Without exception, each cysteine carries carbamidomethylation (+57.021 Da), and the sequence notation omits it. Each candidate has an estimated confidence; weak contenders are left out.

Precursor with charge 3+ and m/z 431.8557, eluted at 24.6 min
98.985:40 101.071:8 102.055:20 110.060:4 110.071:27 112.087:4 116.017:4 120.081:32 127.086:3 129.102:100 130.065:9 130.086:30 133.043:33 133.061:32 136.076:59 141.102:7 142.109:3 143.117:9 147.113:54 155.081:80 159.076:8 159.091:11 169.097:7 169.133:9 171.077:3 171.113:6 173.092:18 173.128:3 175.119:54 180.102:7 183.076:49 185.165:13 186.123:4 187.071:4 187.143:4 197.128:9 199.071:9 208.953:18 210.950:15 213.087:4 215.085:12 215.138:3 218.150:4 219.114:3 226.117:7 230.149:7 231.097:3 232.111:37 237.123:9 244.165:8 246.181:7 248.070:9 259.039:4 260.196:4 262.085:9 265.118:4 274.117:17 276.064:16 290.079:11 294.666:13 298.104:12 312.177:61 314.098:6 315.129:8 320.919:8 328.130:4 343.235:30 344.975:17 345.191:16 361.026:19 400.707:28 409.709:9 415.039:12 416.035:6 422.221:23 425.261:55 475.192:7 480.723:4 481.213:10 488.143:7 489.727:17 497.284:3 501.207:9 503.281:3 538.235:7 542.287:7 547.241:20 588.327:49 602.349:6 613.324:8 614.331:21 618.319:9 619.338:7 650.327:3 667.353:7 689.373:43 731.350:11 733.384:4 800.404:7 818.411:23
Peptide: EADCETYLHR (high)
PTMs: only the fixed ones
Chemical formula: C53H80N16O20S
Calculated mass: 1292.5456 Da
Cleavages seen: 8 of 9
Measured neutral mass: 1292.545 Da
Peak labels:
- a1, 102.055
- H immonium, 110.071
- R-NH3 immonium, 112.087
- C(cam) immonium, 133.043
- Y immonium, 136.076
- a2, 173.092
- y1, 175.119
- b2-H2O, 183.076
- y4 2+, 294.666
- b3-H2O, 298.104
- y2, 312.177
- y5 2+, 345.191
- y6-H2O 2+, 400.707
- y6 2+, 409.709
- y3, 425.261
- y7-H2O 2+, 480.723
- y7-NH3 2+, 481.213
- y7 2+, 489.727
- y8-H2O 2+, 538.235
- y8 2+, 547.241
- y4, 588.327
- y5, 689.373
- y6-H2O, 800.404
- y6, 818.411

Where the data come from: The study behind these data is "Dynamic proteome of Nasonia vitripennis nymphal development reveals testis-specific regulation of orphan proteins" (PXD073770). Species of origin: Nasonia vitripennis. Proteins were cut into peptides with trypsin. Measured on Q Exactive HF.